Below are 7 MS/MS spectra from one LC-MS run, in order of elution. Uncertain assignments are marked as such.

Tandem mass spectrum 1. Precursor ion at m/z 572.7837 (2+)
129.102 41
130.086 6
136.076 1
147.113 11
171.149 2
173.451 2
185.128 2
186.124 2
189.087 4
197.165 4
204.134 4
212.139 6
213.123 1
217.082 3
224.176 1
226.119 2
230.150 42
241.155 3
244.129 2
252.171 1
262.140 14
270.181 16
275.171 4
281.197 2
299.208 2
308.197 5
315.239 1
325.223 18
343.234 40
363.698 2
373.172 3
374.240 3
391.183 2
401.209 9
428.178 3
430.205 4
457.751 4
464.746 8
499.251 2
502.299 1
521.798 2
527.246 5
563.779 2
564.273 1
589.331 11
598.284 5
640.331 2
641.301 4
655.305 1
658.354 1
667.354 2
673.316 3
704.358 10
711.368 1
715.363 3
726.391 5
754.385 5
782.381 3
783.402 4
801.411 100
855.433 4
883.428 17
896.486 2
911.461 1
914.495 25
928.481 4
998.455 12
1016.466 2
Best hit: SEGRPNIEDK (99%)
Peak labels: 129.102 y1-18; 883.428 b8; 262.140 y2; 998.455 b9; 147.113 y1; 464.746 y8(2+); 130.086 y1-17; 754.385 b7; 726.391 a7; 928.481 y8; 430.205 b4; 189.087 a2; 855.433 a8; 641.301 b6; 373.172 y3-18; 715.363 y6; 217.082 b2; 563.779 precursor-18(2+); 391.183 y3; 244.129 y2-18; 564.273 precursor-17(2+); 911.461 y8-17

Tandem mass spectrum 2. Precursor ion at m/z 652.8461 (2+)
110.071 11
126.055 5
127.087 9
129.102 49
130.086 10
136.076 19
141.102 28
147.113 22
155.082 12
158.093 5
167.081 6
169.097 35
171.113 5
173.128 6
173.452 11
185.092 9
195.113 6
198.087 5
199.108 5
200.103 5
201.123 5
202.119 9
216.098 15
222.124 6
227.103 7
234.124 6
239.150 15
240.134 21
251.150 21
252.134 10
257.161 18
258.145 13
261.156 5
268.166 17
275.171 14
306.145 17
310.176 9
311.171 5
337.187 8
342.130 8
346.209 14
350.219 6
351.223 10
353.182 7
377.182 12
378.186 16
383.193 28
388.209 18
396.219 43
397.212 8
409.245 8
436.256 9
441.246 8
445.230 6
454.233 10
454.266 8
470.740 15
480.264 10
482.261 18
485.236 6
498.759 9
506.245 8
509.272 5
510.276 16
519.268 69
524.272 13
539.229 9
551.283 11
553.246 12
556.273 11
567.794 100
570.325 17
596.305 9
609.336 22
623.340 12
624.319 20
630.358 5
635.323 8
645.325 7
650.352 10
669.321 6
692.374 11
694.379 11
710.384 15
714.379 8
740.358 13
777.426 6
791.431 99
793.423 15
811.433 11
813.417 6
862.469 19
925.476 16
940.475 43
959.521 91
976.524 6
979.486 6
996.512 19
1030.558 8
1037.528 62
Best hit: IGPPPETIH[+15.9949]AEK (70%)
Peak labels: 567.794 y10(2+); 519.268 y9(2+); 1037.528 y9; 129.102 y1-18; 940.475 y8; 147.113 y1; 268.166 b3; 470.740 y8(2+); 258.145 y2-18; 110.071 Imm-H; 252.134 internal-GPP; 130.086 y1-17; 596.305 y11(2+); 714.379 y6; 171.113 b2

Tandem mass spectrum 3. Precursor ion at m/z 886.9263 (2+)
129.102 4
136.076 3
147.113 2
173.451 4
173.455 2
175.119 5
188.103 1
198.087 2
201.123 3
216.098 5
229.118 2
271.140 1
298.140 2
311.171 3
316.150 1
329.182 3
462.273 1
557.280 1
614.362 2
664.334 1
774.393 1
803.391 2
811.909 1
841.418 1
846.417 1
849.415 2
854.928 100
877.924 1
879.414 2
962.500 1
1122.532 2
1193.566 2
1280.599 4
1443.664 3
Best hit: NTIYSAC[+57.0215]LNASDAMIK selected as M+1 (99%)
Peak labels: 216.098 b2; 1280.599 y12; 129.102 y1-18; 136.076 Imm-Y; 329.182 b3; 1443.664 y13; 311.171 b3-18; 198.087 b2-18; 1193.566 y11; 147.113 y1; 849.415 y8; 1122.532 y10; 188.103 a2; 664.334 y6; 962.500 y9; 462.273 y4

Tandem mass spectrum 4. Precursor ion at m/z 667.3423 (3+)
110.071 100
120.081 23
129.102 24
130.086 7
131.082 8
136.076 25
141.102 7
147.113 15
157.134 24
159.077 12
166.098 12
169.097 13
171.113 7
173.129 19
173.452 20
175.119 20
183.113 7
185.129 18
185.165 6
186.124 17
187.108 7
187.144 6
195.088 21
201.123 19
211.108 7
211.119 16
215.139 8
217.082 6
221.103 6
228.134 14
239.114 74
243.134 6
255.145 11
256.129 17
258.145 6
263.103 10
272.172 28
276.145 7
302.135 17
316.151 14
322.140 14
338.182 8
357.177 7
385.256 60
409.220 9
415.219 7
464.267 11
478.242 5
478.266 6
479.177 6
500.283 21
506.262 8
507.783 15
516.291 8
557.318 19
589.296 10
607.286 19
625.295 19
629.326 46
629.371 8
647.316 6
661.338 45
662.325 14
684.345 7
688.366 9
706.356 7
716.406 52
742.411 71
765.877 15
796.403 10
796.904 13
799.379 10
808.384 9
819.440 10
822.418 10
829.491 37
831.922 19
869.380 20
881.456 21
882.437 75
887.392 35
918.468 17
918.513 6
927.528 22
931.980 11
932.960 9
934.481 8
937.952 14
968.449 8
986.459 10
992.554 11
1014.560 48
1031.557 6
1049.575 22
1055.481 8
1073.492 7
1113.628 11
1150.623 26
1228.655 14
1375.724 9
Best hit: HTVASEFDVSK[+57.0215]LEDLPR (90%)
Peak labels: 110.071 Imm-H; 239.114 b2; 742.411 y6; 385.256 y3; 1014.560 y8; 629.326 y5; 661.338 precursor-18(3+); 887.392 b8; 272.172 y2; 120.081 Imm-F; 927.528 y7; 881.456 y15(2+); 500.283 y4; 175.119 y1; 869.380 b8-18; 173.129 internal-TV-28; 607.286 b6-18; 831.922 y14(2+); 557.318 y9(2+); 625.295 b6; 201.123 internal-TV; 302.135 internal-DVS; 211.119 a2; 507.783 y8(2+); 1228.655 y10; 169.097 internal-VS-18; 796.904 y13(2+) iso1; 159.077 internal-AS; 464.267 y7(2+); 1113.628 y9; 931.980 y16(2+); 255.145 y2-17; 986.459 b9; 799.379 b14-18(2+); 796.403 y13(2+); 263.103 internal-FD; 409.220 b4; 808.384 b14(2+); 1375.724 y11; 688.366 y11(2+); 968.449 b9-18; 131.082 internal-AS-28; 1055.481 b10-18; 338.182 b3; 215.139 internal-LE-28; 183.113 internal-TV-18; 187.108 internal-VS; 1073.492 b10; 171.113 internal-VA; 217.082 internal-SE; 243.134 internal-LE; 258.145 internal-VAS; 479.177 internal-SEFD; 221.103 b2-18; 478.242 b5-18

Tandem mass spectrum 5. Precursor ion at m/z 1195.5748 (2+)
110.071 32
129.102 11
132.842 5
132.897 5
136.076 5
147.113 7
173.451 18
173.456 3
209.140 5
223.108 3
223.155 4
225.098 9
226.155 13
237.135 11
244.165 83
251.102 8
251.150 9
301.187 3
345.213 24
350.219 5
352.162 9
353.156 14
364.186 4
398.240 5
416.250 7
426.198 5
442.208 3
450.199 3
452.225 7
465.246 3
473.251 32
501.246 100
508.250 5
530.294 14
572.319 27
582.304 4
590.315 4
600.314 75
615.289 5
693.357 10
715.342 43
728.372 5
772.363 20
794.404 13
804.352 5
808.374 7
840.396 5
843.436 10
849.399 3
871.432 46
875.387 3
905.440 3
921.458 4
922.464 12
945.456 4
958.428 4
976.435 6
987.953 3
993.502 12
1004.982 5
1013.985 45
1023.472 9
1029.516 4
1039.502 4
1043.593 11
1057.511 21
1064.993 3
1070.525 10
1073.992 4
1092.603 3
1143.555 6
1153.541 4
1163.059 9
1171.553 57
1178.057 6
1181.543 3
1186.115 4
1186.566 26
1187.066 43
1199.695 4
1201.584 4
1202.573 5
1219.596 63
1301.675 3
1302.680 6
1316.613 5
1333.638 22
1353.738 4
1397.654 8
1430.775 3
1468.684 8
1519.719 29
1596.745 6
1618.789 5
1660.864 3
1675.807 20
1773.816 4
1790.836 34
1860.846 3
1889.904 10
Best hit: SYLHVN[+0.9840]GVWNPEAQTYNATPK (99%)
Peak labels: 501.246 b4; 244.165 y2; 600.314 b5; 1219.596 y11; 1171.553 b10; 871.432 b8; 1013.985 y18(2+); 1187.066 precursor-17(2+); 715.342 b6; 1790.836 y16; 110.071 Imm-H; 473.251 a4; 1519.719 y13; 572.319 a5; 1186.566 precursor-18(2+); 345.213 y3; 1333.638 y12; 1057.511 b9; 1675.807 y15; 772.363 b7; 530.294 y5; 794.404 y7; 226.155 y2-18; 993.502 y9; 922.464 y8; 237.135 internal-HV; 129.102 y1-18; 843.436 a8; 1070.525 y19(2+); 1889.904 y17; 693.357 y6; 352.162 internal-HVN[+0.9840]; 1023.472 b18(2+); 251.150 internal-LH; 251.102 b2; 1397.654 b12; 1468.684 b13; 147.113 y1; 416.250 y4; 1596.745 b14; 1143.555 y20-17(2+); 350.219 internal-LHV; 398.240 y4-18; 209.140 internal-HV-28; 136.076 Imm-Y; 1004.982 y18-18(2+); 1202.573 y11-17; 1316.613 y12-17; 426.198 internal-PEAQ; 840.396 b15-18(2+); 1618.789 y14; 223.155 internal-LH-28; 582.304 b5-18; 1073.992 b19(2+); 1201.584 y11-18; 1773.816 y16-17; 1153.541 b10-18; 364.186 b3; 1039.502 b9-18; 945.456 y17(2+); 1029.516 a9; 1064.993 b19-18(2+); 450.199 internal-TYNA; 849.399 b15(2+); 223.108 a2; 465.246 internal-LHVN[+0.9840]; 905.440 y8-17; 1860.846 b16; 987.953 b17(2+)

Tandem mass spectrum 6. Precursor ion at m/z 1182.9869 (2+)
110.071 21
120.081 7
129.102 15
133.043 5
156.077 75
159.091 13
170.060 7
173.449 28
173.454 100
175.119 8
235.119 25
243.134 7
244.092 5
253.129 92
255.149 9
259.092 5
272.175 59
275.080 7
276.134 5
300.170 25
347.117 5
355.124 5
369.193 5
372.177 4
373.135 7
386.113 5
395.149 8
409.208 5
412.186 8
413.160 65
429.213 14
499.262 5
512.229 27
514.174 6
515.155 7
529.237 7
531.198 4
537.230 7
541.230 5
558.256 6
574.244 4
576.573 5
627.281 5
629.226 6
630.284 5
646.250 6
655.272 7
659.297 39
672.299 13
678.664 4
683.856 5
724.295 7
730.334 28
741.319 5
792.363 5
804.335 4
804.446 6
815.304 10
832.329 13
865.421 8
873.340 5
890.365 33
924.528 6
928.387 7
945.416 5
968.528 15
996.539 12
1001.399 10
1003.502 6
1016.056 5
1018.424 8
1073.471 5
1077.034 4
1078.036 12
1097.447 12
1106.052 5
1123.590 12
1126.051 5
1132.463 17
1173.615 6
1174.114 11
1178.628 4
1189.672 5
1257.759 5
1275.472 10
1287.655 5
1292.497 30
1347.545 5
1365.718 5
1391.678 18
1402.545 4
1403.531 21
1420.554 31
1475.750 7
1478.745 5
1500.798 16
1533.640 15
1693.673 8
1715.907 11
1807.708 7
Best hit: WIEENC[+57.0215]IQC[+57.0215]NQC[+57.0215]AFVC[+57.0215]PH (99%)
Peak labels: 253.129 y2; 156.077 y1; 413.160 y3; 272.175 a2; 659.297 y5; 890.365 y7; 1420.554 y11; 1292.497 y10; 730.334 y6; 512.229 y4; 235.119 y2-18; 300.170 b2; 1403.531 y11-17; 110.071 Imm-H; 1132.463 y9; 1533.640 y12; 429.213 b3; 832.329 b6; 159.091 Imm-W; 672.299 b5; 1001.399 y8-17; 815.304 b6-17; 1275.472 y10-17; 1693.673 y13; 395.149 y3-18; 1018.424 y8; 1807.708 y14; 275.080 internal-NC[+57.0215]; 655.272 b5-17; 928.387 b7-17; 243.134 internal-IE; 373.135 internal-EEN; 120.081 Imm-F; 558.256 b4; 355.124 internal-EEN-18; 945.416 b7; 1073.471 b8; 244.092 internal-EN; 1347.545 b10; 259.092 internal-EE; 133.043 Imm-C(cam); 804.335 a6; 372.177 internal-IEE; 531.198 internal-QC[+57.0215]NQ

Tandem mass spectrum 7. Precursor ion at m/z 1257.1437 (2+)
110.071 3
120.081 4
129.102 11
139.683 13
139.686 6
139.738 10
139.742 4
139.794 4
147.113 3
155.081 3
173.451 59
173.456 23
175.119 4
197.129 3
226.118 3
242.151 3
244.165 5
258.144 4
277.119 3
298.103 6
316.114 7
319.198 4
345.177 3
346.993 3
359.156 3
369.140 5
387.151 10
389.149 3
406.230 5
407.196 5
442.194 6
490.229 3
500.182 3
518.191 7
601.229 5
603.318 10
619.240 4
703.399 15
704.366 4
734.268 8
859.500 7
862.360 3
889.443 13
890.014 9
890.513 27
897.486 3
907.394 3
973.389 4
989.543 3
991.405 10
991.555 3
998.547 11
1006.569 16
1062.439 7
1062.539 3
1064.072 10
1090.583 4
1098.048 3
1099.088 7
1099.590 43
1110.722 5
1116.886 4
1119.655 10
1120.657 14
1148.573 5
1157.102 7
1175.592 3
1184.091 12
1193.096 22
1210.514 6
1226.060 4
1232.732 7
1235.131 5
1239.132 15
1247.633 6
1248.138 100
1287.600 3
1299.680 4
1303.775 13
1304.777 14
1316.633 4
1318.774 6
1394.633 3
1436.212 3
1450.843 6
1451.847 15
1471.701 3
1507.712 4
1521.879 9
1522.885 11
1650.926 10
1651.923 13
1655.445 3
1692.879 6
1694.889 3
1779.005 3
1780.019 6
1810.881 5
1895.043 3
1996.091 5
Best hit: EADAMTDKEAFALIFRPSLSTAK selected as M+1 (99%)
Peak labels: 1248.138 precursor-17(2+); 1099.590 y20(2+) iso1; 890.513 y16(2+) iso1; 1006.569 y9; 703.399 y7; 1451.847 y13 iso1; 1304.777 y12 iso1; 1120.657 y10 iso1; 1651.923 y15 iso1; 1303.775 y12; 129.102 y1-18; 1522.885 y14 iso1; 1119.655 y10; 1650.926 y15; 991.405 b9; 387.151 b4; 890.014 y16(2+); 1521.879 y14; 734.268 b7; 518.191 b5; 1099.088 y20(2+); 1062.439 b10; 859.500 y8; 1232.732 y11; 316.114 b3; 1450.843 y13; 298.103 b3-18; 1247.633 precursor-18(2+); 1780.019 y16 iso1; 369.140 b4-18; 406.230 y4; 601.229 b6-18; 619.240 b6; 973.389 b9-18; 1090.583 y20-17(2+); 120.081 Imm-F; 319.198 y3; 500.182 b5-18; 389.149 internal-ADAM; 862.360 b8; 147.113 y1; 345.177 internal-TDK; 359.156 a4; 1779.005 y16; 989.543 y9-17

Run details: Organisms in this study: Sulfurospirillum multivorans and Sulfurospirillum cavolei NBRC 109482. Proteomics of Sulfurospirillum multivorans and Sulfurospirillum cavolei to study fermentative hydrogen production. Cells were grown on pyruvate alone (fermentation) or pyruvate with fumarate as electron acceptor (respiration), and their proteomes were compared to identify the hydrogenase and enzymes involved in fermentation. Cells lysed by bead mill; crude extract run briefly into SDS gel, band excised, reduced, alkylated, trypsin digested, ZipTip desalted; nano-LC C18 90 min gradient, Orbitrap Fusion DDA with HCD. Experimental condition: material: cells; extract: crude extract, short SDS gel cleanup. Cleaved with trypsin. Instrument: Orbitrap Fusion (fragmentation by HCD).